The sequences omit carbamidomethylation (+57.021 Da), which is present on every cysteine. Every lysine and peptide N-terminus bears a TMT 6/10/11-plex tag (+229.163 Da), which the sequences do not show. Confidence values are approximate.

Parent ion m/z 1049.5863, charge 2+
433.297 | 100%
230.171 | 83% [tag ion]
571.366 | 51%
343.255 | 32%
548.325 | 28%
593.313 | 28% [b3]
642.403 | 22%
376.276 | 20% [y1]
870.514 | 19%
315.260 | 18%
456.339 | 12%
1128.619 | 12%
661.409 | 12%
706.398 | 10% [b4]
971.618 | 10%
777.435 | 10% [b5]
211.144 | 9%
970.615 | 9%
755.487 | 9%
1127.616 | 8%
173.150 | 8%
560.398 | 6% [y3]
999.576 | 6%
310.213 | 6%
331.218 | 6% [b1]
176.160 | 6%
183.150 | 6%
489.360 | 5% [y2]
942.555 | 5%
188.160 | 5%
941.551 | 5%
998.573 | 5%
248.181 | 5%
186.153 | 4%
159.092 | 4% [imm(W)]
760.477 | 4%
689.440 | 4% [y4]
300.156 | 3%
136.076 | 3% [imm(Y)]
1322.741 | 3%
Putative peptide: TFDLAPSWYVEALK (near certain, 99%)
Calculated monoisotopic mass: 2097.1552 Da | Precursor mass error: +1.3 ppm | Intensity explained: 30% | Bonds covered: 8 of 13 | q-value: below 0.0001 | Observed mass: 2097.158 Da

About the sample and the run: The biological source of the sample is Synechococcus elongatus PCC 7942 = FACHB-805. The sample: strain: PCC 7942. Proteolysis: trypsin. The data come from Q Exactive HF.